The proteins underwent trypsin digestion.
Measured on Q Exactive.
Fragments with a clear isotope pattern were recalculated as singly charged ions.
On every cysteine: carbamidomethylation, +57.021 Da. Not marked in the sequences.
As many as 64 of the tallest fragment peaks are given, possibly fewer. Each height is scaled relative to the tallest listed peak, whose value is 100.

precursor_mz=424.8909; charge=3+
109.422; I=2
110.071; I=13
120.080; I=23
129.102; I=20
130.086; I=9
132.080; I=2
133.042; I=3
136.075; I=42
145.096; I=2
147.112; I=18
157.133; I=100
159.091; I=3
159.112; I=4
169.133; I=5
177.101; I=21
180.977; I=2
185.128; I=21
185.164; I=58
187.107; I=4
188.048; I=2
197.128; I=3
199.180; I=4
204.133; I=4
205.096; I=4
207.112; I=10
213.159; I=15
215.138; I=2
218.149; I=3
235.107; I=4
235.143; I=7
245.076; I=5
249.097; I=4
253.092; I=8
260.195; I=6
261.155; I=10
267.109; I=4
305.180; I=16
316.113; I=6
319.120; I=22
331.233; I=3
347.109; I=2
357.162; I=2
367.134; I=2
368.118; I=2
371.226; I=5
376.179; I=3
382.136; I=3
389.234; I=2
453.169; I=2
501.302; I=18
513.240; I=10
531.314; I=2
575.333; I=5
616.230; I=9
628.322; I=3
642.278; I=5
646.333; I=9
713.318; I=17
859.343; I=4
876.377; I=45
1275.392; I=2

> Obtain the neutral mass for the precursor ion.
The expression (m/z − 1.00728) × 3 evaluates to 1271.651 Da.

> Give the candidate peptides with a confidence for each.
AILVYAEHDNK - almost certain

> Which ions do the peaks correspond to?
147.112,y1
261.155,y2
376.179,y3
513.240,y4
642.278,y5
713.318,y6
357.162,y6^2+
876.377,y7
185.128,b2
129.102,y1-H2O
130.086,y1-NH3
157.133,a2
185.164,LV-CO internal
207.112,YA-CO internal
213.159,LV internal
235.107,YA internal
249.097,EH-H2O internal
253.092,HD internal
267.109,EH internal
367.134,HDN internal
382.136,EHD internal
453.169,AEHD internal
110.071,Imm-H
136.075,Imm-Y